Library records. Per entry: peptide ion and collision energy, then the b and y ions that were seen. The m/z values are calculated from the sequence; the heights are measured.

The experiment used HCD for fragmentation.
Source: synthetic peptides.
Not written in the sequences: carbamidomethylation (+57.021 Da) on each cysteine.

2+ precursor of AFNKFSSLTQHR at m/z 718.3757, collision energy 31
175.119|30 "y(1)", 219.113|23 "b(2)", 312.178|7 "y(2)",
333.156|13 "b(3)", 440.236|7 "y(3)", 461.251|9 "b(4)",
541.284|15 "y(4)", 552.301|17 "y(9)++", 608.319|20 "b(5)",
609.323|27 "y(10)++", 654.368|14 "y(5)", 682.857|9 "y(11)++",
695.351|6 "b(6)", 741.400|22 "y(6)", 828.432|91 "y(7)",
975.501|100 "y(8)", 1103.596|13 "y(9)", 1217.639|8 "y(10)"

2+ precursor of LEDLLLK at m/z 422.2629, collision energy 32
147.113|37 "y(1)", 243.134|29 "b(2)", 260.197|73 "y(2)",
358.161|82 "b(3)", 373.281|31 "y(3)", 471.245|37 "b(4)",
486.365|30 "y(4)", 584.329|6 "b(5)", 601.392|86 "y(5)",
730.435|100 "y(6)"

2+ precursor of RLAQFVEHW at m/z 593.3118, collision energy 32
205.097|6 "y(1)", 235.148|1 "b(4)++", 270.192|1 "b(2)",
308.682|2 "b(5)++", 341.230|1 "b(3)", 342.156|29 "y(2)",
358.216|2 "b(6)++", 359.171|1 "y(5)++", 422.737|1 "b(7)++",
469.288|8 "b(4)", 471.199|5 "y(3)", 491.267|30 "b(8)++",
616.357|18 "b(5)", 715.425|23 "b(6)", 717.336|1 "y(5)",
844.468|100 "b(7)", 916.431|1 "y(7)", 981.526|12 "b(8)",
1029.515|1 "y(8)"

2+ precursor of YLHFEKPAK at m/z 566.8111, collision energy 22
147.113|4 "y(1)", 218.150|1 "y(2)", 277.155|6 "b(2)",
315.203|7 "y(3)", 414.214|23 "b(3)", 428.737|100 "y(7)++",
443.298|6 "y(4)", 485.279|9 "y(8)++", 493.758|2 "b(8)++",
561.282|6 "b(4)", 572.340|8 "y(5)", 690.325|6 "b(5)",
719.409|24 "y(6)", 818.420|4 "b(6)", 856.468|15 "y(7)",
915.472|1 "b(7)", 969.552|1 "y(8)", 986.509|4 "b(8)"

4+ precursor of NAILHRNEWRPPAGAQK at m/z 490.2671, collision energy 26
147.113|8 "y(1)", 186.087|15 "b(2)", 275.171|1 "y(2)",
299.171|10 "b(3)", 334.690|1 "y(7)++", 353.211|1 "b(6)++",
403.230|1 "y(4)", 412.255|1 "b(4)", 470.585|9 "y(12)+++",
474.754|2 "b(8)++", 505.780|11 "y(9)++", 516.271|23 "y(13)+++",
549.314|1 "b(5)", 553.966|79 "y(14)+++", 561.966|2 "b(15)+++",
570.301|1 "y(10)++", 591.660|100 "y(15)+++", 604.652|3 "b(16)+++",
615.339|29 "y(16)+++", 627.323|2 "y(11)++", 668.373|3 "y(7)",
806.926|1 "b(14)++", 842.445|3 "b(15)++"

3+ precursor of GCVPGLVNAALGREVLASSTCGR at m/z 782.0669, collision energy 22
218.059|21 "b(2)", 317.128|22 "b(3)", 414.181|1 "b(4)",
580.251|1 "y(5)", 584.286|2 "b(6)", 646.822|2 "y(12)++",
667.283|2 "y(6)", 683.354|2 "b(7)", 703.364|2 "y(13)++",
738.320|2 "y(7)", 738.883|1 "y(14)++", 747.398|2 "b(15)++",
774.402|1 "y(15)++", 803.940|2 "b(16)++", 831.423|5 "y(16)++",
839.459|1 "b(17)++", 851.404|2 "y(8)", 880.957|6 "y(17)++",
937.499|1 "y(18)++", 939.472|1 "b(10)", 966.010|4 "y(19)++",
1014.536|100 "y(20)++", 1052.556|1 "b(11)", 1064.071|6 "y(21)++",
1079.515|1 "y(10)"

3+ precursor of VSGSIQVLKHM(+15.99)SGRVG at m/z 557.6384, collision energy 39
175.108|4 "y(2)", 187.108|23 "b(2)", 244.129|17 "b(3)",
380.182|34 "y(7)++", 388.230|8 "y(4)", 444.229|14 "y(8)++",
475.262|22 "y(5)", 500.771|8 "y(9)++", 550.306|16 "y(10)++",
572.304|6 "b(6)", 614.335|10 "y(11)++", 622.298|17 "y(6)",
670.877|6 "y(12)++", 714.393|6 "y(13)++", 759.357|100 "y(7)",
786.420|12 "y(15)++", 887.452|18 "y(8)", 1000.536|14 "y(9)",
1099.604|5 "y(10)"

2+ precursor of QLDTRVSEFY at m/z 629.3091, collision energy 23
182.081|100 "y(1)", 242.150|21 "b(2)", 329.150|94 "y(2)",
357.177|4 "b(3)", 458.192|5 "y(3)", 465.238|22 "b(8)++",
538.772|41 "b(9)++", 545.224|6 "y(4)", 614.326|7 "b(5)",
644.293|5 "y(5)", 713.394|10 "b(6)", 800.426|16 "b(7)",
901.441|19 "y(7)", 929.469|69 "b(8)", 1016.468|81 "y(8)",
1076.537|35 "b(9)", 1129.552|10 "y(9)"

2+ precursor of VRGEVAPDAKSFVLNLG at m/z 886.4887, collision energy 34
189.123|7 "y(2)", 256.177|8 "b(2)", 303.166|5 "y(3)",
442.241|16 "b(4)", 512.283|5 "b(10)++", 541.309|28 "b(5)",
555.799|20 "b(11)++", 612.346|97 "b(6)", 629.333|13 "b(12)++",
678.867|15 "b(13)++", 709.399|4 "b(7)", 735.409|16 "b(14)++",
792.431|17 "b(15)++", 824.426|100 "b(8)", 848.973|8 "b(16)++",
895.463|61 "b(9)", 1023.558|34 "b(10)", 1110.590|7 "b(11)",
1257.659|5 "b(12)", 1356.727|8 "b(13)", 1469.811|5 "b(14)"

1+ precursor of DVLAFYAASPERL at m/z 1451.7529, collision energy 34
215.103|18 "b(2)", 288.203|59 "y(2)", 328.187|59 "b(3)",
399.224|82 "b(4)", 514.298|30 "y(4)", 546.292|39 "b(5)",
601.330|13 "y(5)", 672.367|10 "y(6)", 709.356|20 "b(6)",
743.405|12 "y(7)", 780.393|23 "b(7)", 851.430|11 "b(8)",
906.468|8 "y(8)", 938.462|6 "b(9)", 1035.515|2 "b(10)",
1053.536|5 "y(9)", 1124.573|8 "y(10)", 1237.658|4 "y(11)",
1320.658|20 "b(12)", 1336.726|100 "y(12)"

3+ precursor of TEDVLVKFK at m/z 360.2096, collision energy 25
147.113|93 "y(1)", 231.098|19 "b(2)", 261.176|8 "y(4)++",
294.181|43 "y(2)", 317.718|22 "y(5)++", 346.124|21 "b(3)",
422.276|46 "y(3)", 424.766|42 "y(7)++", 445.193|8 "b(4)",
466.758|23 "b(8)++", 489.287|51 "y(8)++", 521.345|90 "y(4)",
634.429|100 "y(5)", 733.497|16 "y(6)"

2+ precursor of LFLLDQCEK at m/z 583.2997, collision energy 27
147.113|2 "y(1)", 261.160|77 "b(2)", 276.155|1 "y(2)",
374.244|23 "b(3)", 396.681|2 "y(6)++", 436.186|6 "y(3)",
453.223|12 "y(7)++", 487.328|1 "b(4)", 526.758|6 "y(8)++",
564.245|11 "y(4)", 602.355|1 "b(5)", 679.272|48 "y(5)",
730.413|1 "b(6)", 792.356|67 "y(6)", 905.440|100 "y(7)",
1019.487|1 "b(8)", 1052.508|15 "y(8)"

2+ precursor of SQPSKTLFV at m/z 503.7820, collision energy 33
118.086|12 "y(1)", 216.098|100 "b(2)", 265.155|18 "y(2)",
396.237|41 "y(7)++", 479.286|2 "y(4)", 607.381|11 "y(5)",
694.413|14 "y(6)", 742.409|3 "b(7)", 791.466|100 "y(7)",
889.478|1 "b(8)"